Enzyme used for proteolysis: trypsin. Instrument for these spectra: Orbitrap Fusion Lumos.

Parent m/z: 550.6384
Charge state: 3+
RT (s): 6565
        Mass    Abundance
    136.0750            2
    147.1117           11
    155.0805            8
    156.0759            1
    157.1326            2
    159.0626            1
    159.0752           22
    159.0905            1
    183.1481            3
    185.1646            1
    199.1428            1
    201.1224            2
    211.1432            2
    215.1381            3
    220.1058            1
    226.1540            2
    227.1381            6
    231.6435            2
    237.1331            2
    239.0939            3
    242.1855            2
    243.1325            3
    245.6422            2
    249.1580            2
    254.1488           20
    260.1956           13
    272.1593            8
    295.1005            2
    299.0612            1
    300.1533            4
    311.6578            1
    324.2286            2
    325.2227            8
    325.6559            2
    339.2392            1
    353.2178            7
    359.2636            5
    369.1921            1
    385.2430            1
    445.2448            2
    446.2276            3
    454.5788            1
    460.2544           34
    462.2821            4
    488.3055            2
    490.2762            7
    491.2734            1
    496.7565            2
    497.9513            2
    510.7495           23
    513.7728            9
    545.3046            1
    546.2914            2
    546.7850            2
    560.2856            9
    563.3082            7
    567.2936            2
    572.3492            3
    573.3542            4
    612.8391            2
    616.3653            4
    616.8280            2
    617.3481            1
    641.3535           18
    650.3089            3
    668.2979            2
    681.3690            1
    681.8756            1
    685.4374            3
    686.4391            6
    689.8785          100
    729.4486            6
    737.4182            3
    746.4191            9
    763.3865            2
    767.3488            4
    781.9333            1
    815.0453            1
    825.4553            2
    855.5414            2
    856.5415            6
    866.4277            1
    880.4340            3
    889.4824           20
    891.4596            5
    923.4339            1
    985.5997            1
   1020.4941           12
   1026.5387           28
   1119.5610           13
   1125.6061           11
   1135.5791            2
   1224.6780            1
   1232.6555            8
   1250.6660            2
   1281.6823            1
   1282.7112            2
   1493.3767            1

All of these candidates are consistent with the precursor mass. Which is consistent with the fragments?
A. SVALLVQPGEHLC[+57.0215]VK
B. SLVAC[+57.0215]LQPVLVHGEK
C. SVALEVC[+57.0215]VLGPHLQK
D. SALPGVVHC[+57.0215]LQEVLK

Candidate D. Number of matched b and y ions: 2 for A, 3 for B, 3 for C and 21 for D.

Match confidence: 0.99
Explained peaks: y1 at 147.1117 | int(PG) at 155.0805 | b2 at 159.0752 | int(LP-CO) at 183.1481 | int(VV) at 199.1428 | int(LP) at 211.1432 | int(VH) at 237.1331 | y2-H2O at 242.1855 | b3-H2O at 254.1488 | y2 at 260.1956 | b3 at 272.1593 | int(PGVV) at 353.2178 | y3 at 359.2636 | y7^2 at 445.2448 | y12^3 at 460.2544 | y4 at 488.3055 | int(PGVVH) at 490.2762 | y13^3 at 497.9513 | y8^2 at 513.7728 | y9^2 at 563.3082 | y10^2 at 612.8391 | y5 at 616.3653 | y11^2 at 641.3535 | int(PGVVHC[+57.0215]) at 650.3089 | y12-NH3^2 at 681.3690 | y12-NH3^2 isotope at 681.8756 | y12^2 at 689.8785 | y6 at 729.4486 | y13-H2O^2 at 737.4182 | y13^2 at 746.4191 | y14^2 at 781.9333 | precursor^2 at 825.4553 | y7 at 889.4824 | y8 at 1026.5387 | y9 at 1125.6061 | y10 at 1224.6780 | y11 at 1281.6823